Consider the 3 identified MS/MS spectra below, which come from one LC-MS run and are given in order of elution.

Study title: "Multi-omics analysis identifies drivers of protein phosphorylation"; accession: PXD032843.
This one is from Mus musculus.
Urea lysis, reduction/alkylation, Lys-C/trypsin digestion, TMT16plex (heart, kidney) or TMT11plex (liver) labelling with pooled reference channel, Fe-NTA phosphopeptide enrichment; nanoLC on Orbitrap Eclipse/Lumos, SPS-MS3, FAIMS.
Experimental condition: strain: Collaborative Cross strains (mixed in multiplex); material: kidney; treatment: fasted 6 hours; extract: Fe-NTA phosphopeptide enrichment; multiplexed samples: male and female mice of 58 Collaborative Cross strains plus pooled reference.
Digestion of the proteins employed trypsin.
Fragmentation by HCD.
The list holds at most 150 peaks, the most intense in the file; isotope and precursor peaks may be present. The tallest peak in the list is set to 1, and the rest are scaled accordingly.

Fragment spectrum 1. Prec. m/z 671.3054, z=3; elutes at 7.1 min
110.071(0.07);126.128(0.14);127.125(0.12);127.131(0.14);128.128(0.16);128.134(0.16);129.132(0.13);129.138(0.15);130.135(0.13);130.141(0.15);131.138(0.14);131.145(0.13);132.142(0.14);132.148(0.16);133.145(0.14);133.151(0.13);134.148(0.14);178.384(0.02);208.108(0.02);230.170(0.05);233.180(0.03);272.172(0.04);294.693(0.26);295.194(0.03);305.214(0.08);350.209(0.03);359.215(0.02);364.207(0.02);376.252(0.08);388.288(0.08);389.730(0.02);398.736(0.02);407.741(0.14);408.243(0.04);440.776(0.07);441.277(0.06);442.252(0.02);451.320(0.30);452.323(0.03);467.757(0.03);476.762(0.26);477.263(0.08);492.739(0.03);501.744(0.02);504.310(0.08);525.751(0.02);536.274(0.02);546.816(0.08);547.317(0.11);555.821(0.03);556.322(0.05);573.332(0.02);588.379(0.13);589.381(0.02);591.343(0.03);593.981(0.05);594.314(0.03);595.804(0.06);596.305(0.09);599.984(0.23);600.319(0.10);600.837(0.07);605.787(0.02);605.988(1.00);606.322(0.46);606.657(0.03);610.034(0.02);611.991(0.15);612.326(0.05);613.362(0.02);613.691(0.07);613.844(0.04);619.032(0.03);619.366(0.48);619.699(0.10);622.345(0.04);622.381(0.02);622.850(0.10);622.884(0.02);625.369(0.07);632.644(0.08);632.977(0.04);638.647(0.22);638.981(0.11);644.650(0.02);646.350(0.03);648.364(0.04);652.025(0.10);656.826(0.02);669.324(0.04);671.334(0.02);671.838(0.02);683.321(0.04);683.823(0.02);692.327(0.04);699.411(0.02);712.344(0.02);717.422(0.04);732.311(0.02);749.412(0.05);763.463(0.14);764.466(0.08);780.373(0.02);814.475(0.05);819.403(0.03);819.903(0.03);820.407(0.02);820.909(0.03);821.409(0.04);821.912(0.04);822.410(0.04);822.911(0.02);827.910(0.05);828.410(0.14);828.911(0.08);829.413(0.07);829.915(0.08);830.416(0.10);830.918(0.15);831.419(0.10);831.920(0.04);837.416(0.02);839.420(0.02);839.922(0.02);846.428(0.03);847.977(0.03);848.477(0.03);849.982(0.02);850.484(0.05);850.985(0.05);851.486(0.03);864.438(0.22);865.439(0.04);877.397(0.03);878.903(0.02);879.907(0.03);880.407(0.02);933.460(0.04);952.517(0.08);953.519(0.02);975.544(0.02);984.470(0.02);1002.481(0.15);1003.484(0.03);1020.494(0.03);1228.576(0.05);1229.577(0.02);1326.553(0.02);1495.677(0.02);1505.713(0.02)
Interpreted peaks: 110.071 -> imm(H), 126.128 -> reporter, 127.125 -> reporter, 127.131 -> reporter, 128.128 -> reporter, 128.134 -> reporter, 129.132 -> reporter, 129.138 -> reporter, 130.135 -> reporter, 130.141 -> reporter, 131.138 -> reporter, 131.145 -> reporter, 132.142 -> reporter, 132.148 -> reporter, 133.145 -> reporter, 133.151 -> reporter, 134.148 -> reporter, 294.693 -> y2++, 295.194 -> y2++ M+1, 305.214 -> intact tag, 350.209 -> y3-H2O++, 359.215 -> y3++, 376.252 -> b1, 398.736 -> y4-H2O++, 407.741 -> y4++, 408.243 -> y4++ M+1, 442.252 -> y5-H3PO4++, 451.320 -> y1, 452.323 -> y1 M+1, 504.310 -> b2, 525.751 -> y6-H3PO4++, 573.332 -> b3-H2O, 588.379 -> y2, 589.381 -> y2 M+1, 591.343 -> b3, 638.647 -> parent-H3PO4+++, 638.981 -> parent-H3PO4+++ M+1, 648.364 -> b4, 699.411 -> y3-H2O, 717.422 -> y3, 732.311 -> b11-H3PO4++, 749.412 -> b5, 814.475 -> y4, 846.428 -> b6-H2O, 864.438 -> b6, 865.439 -> b6 M+1, 933.460 -> b7-H3PO4, 1326.553 -> b10-H3PO4
Assignment: (tmtpro)-AQSGTDS(ph)S(ph)PEHK(tmtpro) [high]
Backbone bonds with an ion: 10 of 11 | Order not fixed by the main ion series: none

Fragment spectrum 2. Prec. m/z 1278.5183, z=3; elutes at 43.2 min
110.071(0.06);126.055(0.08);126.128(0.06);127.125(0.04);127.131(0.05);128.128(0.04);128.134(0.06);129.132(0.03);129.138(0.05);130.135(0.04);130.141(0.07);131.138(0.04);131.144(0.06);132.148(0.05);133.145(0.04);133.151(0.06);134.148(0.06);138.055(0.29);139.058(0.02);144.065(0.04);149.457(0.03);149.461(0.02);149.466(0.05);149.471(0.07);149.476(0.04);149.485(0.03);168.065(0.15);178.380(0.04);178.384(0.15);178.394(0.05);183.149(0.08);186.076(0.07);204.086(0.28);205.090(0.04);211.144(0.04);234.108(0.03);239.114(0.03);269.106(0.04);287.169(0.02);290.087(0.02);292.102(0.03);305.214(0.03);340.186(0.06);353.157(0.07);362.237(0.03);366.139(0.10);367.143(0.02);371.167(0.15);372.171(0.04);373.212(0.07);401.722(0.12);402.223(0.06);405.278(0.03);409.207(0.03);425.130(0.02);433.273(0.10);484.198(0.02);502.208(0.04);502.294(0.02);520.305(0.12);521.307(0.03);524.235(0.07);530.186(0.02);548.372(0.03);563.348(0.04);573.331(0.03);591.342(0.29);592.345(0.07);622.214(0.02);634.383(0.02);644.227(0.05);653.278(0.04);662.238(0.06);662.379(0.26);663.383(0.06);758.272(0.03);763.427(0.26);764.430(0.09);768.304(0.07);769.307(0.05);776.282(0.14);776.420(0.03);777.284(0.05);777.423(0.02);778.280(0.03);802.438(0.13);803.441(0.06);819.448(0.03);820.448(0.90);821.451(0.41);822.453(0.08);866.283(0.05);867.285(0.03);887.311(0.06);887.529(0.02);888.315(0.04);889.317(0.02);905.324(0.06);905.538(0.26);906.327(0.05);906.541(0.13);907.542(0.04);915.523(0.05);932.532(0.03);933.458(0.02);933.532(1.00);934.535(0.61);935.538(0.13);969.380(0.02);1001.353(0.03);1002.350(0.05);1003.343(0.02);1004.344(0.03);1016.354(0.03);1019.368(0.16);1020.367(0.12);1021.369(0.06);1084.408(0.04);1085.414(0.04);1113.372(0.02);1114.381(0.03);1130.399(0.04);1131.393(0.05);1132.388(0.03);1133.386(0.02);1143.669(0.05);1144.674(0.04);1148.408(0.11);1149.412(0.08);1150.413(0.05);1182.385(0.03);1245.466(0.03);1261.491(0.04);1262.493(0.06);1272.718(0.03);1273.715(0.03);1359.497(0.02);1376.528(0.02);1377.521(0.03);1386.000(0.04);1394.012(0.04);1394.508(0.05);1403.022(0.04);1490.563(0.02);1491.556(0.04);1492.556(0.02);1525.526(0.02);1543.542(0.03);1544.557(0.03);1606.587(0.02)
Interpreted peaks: 110.071 -> imm(H), 126.128 -> reporter, 127.125 -> reporter, 127.131 -> reporter, 128.128 -> reporter, 128.134 -> reporter, 129.132 -> reporter, 129.138 -> reporter, 130.135 -> reporter, 130.141 -> reporter, 131.138 -> reporter, 131.144 -> reporter, 132.148 -> reporter, 133.145 -> reporter, 133.151 -> reporter, 134.148 -> reporter, 183.149 -> internal-IP-CO, 211.144 -> internal-IP, 234.108 -> y2, 239.114 -> internal-HT, 269.106 -> internal-MH, 305.214 -> intact tag, 340.186 -> internal-PLE, 353.157 -> y3-H2O, 362.237 -> b1, 371.167 -> y3, 372.171 -> y3 M+1, 405.278 -> a2, 433.273 -> b2, 484.198 -> y4-H2O, 502.208 -> y4, 502.294 -> b3-H2O, 520.305 -> b3, 521.307 -> b3 M+1, 530.186 -> internal-C(cam)MHT, 563.348 -> a4, 573.331 -> b4-H2O, 591.342 -> b4, 592.345 -> b4 M+1, 622.214 -> internal-PLES(ph)D, 634.383 -> a5, 644.227 -> y5-H2O, 662.238 -> y5, 662.379 -> b5, 663.383 -> b5 M+1, 758.272 -> y6-H2O, 763.427 -> b6, 764.430 -> b6 M+1, 776.282 -> y6, 777.284 -> y6 M+1, 778.280 -> y6 M+2, 802.438 -> b7-H2O, 803.441 -> b7-H2O M+1, 820.448 -> b7, 821.451 -> b7 M+1, 822.453 -> b7 M+2, 887.311 -> y7-H2O, 888.315 -> y7-H2O M+1, 889.317 -> y7-H2O M+2, 905.324 -> y7, 905.538 -> a8, 906.327 -> y7 M+1, 906.541 -> a8 M+1, 907.542 -> a8 M+2, 915.523 -> b8-H2O, 933.532 -> b8, 934.535 -> b8 M+1, 935.538 -> b8 M+2, 1001.353 -> y8-H2O, 1019.368 -> y8, 1020.367 -> y8 M+1, 1021.369 -> y8 M+2, 1130.399 -> y9-H2O, 1131.393 -> y9-NH3, 1132.388 -> y9-NH3 M+1, 1133.386 -> y9-NH3 M+2, 1143.669 -> b10, 1144.674 -> b10 M+1, 1148.408 -> y9, 1149.412 -> y9 M+1, 1150.413 -> y9 M+2, 1261.491 -> y10, 1262.493 -> y10 M+1, 1272.718 -> b11, 1273.715 -> b11 M+1, 1359.497 -> y11-NH3, 1376.528 -> y11, 1377.521 -> y11 M+1, 1490.563 -> y12, 1491.556 -> y12 M+1, 1492.556 -> y12 M+2
Assignment: (tmtpro)-GASAATGIPLES(ph)DEDSNDNDNDLENENC(cam)MHTN [fairly high]
Backbone bonds with an ion: 21 of 31 | Order not fixed by the main ion series: P9-L10, S12-D20, T31-N32

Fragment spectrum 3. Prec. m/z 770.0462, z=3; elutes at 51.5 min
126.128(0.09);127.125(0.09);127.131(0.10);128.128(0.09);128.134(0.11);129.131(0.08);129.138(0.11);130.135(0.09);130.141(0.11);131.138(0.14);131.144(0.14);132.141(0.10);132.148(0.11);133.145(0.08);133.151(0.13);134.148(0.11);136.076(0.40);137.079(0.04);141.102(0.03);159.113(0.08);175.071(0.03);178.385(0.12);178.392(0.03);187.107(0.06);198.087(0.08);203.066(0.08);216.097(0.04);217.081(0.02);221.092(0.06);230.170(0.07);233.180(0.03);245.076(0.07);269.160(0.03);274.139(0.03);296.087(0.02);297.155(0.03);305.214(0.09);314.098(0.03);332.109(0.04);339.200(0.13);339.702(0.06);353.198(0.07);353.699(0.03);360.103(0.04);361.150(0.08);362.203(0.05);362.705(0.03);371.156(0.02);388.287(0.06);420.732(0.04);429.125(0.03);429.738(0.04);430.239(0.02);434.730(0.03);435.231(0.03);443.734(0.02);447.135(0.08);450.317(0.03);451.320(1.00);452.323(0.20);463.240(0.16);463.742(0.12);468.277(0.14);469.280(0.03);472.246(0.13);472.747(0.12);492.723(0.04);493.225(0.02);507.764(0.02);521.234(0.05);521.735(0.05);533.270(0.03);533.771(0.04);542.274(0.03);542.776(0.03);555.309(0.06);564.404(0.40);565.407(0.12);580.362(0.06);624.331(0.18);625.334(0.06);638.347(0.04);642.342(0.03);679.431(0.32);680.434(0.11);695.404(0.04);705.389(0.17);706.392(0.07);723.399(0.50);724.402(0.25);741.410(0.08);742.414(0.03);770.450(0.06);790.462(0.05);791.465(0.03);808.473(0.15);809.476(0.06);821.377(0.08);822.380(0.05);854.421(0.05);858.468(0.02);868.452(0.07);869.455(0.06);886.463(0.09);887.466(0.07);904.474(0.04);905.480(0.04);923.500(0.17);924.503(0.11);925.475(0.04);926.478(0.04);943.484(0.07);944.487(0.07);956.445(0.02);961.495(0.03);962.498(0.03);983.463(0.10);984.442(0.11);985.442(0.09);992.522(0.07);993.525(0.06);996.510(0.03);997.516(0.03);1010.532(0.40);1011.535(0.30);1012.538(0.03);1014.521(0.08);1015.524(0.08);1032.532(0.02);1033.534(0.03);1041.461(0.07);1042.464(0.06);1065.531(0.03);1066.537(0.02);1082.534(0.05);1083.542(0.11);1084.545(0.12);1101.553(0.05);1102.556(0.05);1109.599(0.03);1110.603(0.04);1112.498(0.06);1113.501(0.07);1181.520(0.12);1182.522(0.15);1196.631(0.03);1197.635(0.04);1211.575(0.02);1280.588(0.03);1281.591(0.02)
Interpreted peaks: 126.128 -> reporter, 127.125 -> reporter, 127.131 -> reporter, 128.128 -> reporter, 128.134 -> reporter, 129.131 -> reporter, 129.138 -> reporter, 130.135 -> reporter, 130.141 -> reporter, 131.138 -> reporter, 131.144 -> reporter, 132.141 -> reporter, 132.148 -> reporter, 133.145 -> reporter, 133.151 -> reporter, 134.148 -> reporter, 136.076 -> imm(Y), 137.079 -> imm(Y) M+1, 159.113 -> internal-SV-CO, 175.071 -> internal-SD-CO, 187.107 -> internal-SV, 198.087 -> internal-GAS-H2O, 203.066 -> internal-SD, 216.097 -> internal-GAS, 217.081 -> internal-DE-CO, 221.092 -> internal-YG, 245.076 -> internal-DE, 274.139 -> internal-SVS, 305.214 -> intact tag, 314.098 -> internal-SDE-H2O, 332.109 -> internal-SDE, 360.103 -> internal-DED, 447.135 -> internal-SDED, 451.320 -> y1, 452.323 -> y1 M+1, 468.277 -> b1, 469.280 -> b1 M+1, 555.309 -> b2, 564.404 -> y2, 565.407 -> y2 M+1, 624.331 -> b3-H3PO4, 625.334 -> b3-H3PO4 M+1, 679.431 -> y3, 680.434 -> y3 M+1, 723.399 -> b4-H3PO4, 724.402 -> b4-H3PO4 M+1, 790.462 -> y4-H2O, 791.465 -> y4-H2O M+1, 808.473 -> y4, 809.476 -> y4 M+1, 821.377 -> b4, 822.380 -> b4 M+1, 886.463 -> b5-H3PO4, 887.466 -> b5-H3PO4 M+1, 923.500 -> y5, 924.503 -> y5 M+1, 943.484 -> b6-H3PO4, 944.487 -> b6-H3PO4 M+1, 956.445 -> a5, 984.442 -> b5, 985.442 -> b5 M+1, 992.522 -> y6-H2O, 993.525 -> y6-H2O M+1, 1010.532 -> y6, 1011.535 -> y6 M+1, 1012.538 -> y6 M+2, 1014.521 -> b7-H3PO4, 1015.524 -> b7-H3PO4 M+1, 1041.461 -> b6, 1042.464 -> b6 M+1, 1101.553 -> b8-H3PO4, 1102.556 -> b8-H3PO4 M+1, 1109.599 -> y7, 1110.603 -> y7 M+1, 1112.498 -> b7, 1113.501 -> b7 M+1, 1181.520 -> b8-H2O, 1182.522 -> b8-H2O M+1, 1196.631 -> y8, 1197.635 -> y8 M+1, 1280.588 -> b9-H2O, 1281.591 -> b9-H2O M+1
Assignment: (tmtpro)-YSS(ph)VYGASVSDEDLK(tmtpro) [fairly high]
Backbone bonds with an ion: 13 of 14 | Order not fixed by the main ion series: S3-V4